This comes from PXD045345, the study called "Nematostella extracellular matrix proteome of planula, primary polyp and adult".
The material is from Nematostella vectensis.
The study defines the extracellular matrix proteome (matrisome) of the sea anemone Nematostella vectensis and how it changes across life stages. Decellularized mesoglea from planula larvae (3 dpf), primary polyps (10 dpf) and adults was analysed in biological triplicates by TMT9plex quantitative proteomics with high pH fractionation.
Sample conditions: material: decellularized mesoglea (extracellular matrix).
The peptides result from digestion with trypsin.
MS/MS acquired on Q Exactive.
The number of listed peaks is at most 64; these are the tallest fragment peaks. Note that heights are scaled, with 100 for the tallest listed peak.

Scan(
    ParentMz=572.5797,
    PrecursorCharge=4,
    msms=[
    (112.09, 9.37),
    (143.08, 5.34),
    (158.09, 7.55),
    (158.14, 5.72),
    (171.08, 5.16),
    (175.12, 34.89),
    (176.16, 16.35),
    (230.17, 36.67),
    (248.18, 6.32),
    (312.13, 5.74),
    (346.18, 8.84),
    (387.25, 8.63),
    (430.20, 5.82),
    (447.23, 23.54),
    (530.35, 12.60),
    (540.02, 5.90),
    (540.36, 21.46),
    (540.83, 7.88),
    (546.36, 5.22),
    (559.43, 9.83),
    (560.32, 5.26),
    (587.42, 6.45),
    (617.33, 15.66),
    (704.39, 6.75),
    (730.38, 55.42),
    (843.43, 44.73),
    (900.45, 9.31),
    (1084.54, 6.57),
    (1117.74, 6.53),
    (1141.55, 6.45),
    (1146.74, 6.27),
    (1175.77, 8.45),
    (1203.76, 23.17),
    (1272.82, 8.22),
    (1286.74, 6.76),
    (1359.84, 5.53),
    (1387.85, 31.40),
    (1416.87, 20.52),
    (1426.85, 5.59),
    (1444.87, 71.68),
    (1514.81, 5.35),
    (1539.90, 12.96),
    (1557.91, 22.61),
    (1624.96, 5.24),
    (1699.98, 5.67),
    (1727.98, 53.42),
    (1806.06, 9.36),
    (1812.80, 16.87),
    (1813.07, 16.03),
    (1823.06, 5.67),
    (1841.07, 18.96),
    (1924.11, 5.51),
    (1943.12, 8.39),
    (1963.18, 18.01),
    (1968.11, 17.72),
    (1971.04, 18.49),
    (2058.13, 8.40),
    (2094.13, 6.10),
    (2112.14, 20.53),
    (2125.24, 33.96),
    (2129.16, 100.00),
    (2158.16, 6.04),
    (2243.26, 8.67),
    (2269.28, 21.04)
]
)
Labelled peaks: nothing assigned
First choice: no peptide assigned